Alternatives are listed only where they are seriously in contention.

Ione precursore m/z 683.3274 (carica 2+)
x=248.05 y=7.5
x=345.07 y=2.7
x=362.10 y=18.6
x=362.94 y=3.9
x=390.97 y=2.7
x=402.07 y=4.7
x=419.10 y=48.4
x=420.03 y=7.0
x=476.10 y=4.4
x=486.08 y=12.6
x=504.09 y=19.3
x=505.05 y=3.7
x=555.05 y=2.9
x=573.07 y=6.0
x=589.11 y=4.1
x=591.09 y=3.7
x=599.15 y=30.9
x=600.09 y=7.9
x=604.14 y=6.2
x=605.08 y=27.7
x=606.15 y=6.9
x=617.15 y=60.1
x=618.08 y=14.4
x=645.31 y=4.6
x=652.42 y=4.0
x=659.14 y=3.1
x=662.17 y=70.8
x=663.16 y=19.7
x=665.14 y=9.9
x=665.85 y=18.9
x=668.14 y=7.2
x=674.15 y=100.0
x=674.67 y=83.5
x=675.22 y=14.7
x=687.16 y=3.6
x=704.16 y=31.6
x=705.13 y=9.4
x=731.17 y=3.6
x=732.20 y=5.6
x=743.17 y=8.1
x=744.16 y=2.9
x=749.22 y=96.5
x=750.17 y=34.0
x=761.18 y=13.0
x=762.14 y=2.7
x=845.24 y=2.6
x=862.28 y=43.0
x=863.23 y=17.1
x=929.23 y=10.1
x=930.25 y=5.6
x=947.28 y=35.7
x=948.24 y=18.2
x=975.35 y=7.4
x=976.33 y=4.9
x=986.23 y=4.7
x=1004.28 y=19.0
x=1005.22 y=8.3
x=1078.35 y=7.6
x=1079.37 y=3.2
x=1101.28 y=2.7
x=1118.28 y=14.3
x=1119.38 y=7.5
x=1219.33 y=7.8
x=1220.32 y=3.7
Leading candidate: GTECLISGWGNTK (0.99)
Bond coverage: 11 of 12; Protein match: Trypsin (P00761); Location: 121-133; Taxon: Sus scrofa; Precursor neutral mass: 1364.640 Da
Matched peaks:
* 248.05 = y2
* 345.07 = y3-NH3
* 362.10 = y3
* 390.97 = b4
* 402.07 = y4-NH3
* 419.10 = y4
* 420.03 = y4 M+1
* 476.10 = a5
* 486.08 = b5-H2O
* 504.09 = b5
* 505.05 = b5 M+1
* 589.11 = a6
* 599.15 = b6-H2O
* 600.09 = b6-H2O M+1
* 604.14 = y11²⁺
* 605.08 = y5
* 606.15 = y5 M+1
* 617.15 = b6
* 618.08 = b6 M+1
* 662.17 = y6
* 663.16 = y6 M+1
* 674.15 = prec-H2O²⁺
* 704.16 = b7
* 705.13 = b7 M+1
* 731.17 = y7-H2O
* 732.20 = y7-NH3
* 743.17 = b8-H2O
* 744.16 = b8-H2O M+1
* 749.22 = y7
* 750.17 = y7 M+1
* 761.18 = b8
* 762.14 = b8 M+1
* 845.24 = y8-NH3
* 862.28 = y8
* 863.23 = y8 M+1
* 929.23 = b9-H2O
* 930.25 = b9-H2O M+1
* 947.28 = b9
* 948.24 = b9 M+1
* 975.35 = y9
* 986.23 = b10-H2O
* 1004.28 = b10
* 1005.22 = b10 M+1
* 1078.35 = y10
* 1079.37 = y10 M+1
* 1101.28 = b11-NH3
* 1118.28 = b11
* 1119.38 = b11 M+1
* 1219.33 = b12
* 1220.32 = b12 M+1

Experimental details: Organism of origin: Homo sapiens. Experimental condition: material: blood serum; extract: monomeric IgA1 fraction. Proteolysis was carried out with trypsin. Mass spectrometer: LTQ Orbitrap Velos. The fragment scans are low resolution (about ±0.5 m/z).